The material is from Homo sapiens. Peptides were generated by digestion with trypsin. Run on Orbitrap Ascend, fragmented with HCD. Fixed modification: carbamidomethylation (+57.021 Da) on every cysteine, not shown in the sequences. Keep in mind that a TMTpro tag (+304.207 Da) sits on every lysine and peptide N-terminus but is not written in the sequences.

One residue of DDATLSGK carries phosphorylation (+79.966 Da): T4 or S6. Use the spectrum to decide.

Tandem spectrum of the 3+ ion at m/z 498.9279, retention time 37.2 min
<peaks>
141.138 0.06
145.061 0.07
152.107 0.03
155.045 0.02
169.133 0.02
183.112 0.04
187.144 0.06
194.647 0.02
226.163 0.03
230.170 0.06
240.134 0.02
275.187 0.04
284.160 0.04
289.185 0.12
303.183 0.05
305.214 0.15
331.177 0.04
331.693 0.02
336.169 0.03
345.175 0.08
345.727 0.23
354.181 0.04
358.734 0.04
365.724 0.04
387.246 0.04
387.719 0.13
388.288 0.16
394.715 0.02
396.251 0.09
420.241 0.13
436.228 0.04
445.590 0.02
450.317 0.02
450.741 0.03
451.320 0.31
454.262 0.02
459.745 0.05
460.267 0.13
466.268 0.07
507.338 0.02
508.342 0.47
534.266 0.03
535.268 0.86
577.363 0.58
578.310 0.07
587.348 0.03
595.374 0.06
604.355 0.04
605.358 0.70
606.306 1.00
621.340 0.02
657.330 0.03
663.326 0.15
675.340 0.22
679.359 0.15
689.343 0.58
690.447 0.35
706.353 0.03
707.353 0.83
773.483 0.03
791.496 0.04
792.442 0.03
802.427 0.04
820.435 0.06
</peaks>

The observation of y3 at 675.340, b4 at 707.353 and b5 at 820.435 is consistent with S6 and inconsistent with T4. The site is S6: DDATLS[Phospho]GK.

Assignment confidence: 0.99
Interpreted peaks:
226.16 → y1^2
289.19 → y3-H3PO4^2
305.21 → tag ion
345.73 → y4-H3PO4^2
394.72 → y4^2
396.25 → y5-H3PO4^2
420.24 → b1
451.32 → y1
466.27 → prec-H3PO4^3
508.34 → y2
535.27 → b2
577.36 → y3-H3PO4
578.31 → a3
606.31 → b3
657.33 → y3-H2O
675.34 → y3
679.36 → a4
689.34 → b4-H2O
690.45 → y4-H3PO4
707.35 → b4
791.50 → y5-H3PO4
792.44 → a5
802.43 → b5-H2O
820.44 → b5